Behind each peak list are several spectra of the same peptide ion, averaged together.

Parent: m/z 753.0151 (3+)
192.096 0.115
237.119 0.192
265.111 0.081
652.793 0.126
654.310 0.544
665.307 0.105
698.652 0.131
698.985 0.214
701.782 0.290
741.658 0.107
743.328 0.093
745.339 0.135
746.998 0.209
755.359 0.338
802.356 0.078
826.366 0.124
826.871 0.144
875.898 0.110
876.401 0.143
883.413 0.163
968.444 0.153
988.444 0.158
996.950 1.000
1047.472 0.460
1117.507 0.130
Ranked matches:
  YTGGQVYHYASFQTPTHGDK, 90%
Modifications: none | Chemical formula: C102H141N27O32 | Monoisotopic mass: 2256.0236 Da | Matched intensity: 82% | Residues whose order the peaks leave open: G4-Q5, Y7-A10, S11-F12, P15-K20
Annotation: {"237.119": "a2", "265.111": "b2", "654.310": "y6", "698.652": "y19+++", "698.985": "y19+++ iso1", "746.998": "precursor-H2O+++", "755.359": "y7", "802.356": "b14++", "826.366": "y14++", "826.871": "y14++ iso1", "875.898": "y15++", "876.401": "y15++ iso1", "883.413": "y8", "968.444": "y17++", "988.444": "y18-NH3++", "996.950": "y18++", "1047.472": "y19++", "1117.507": "y10"}

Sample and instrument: Source species: Zea mays. Fragmentation by CID.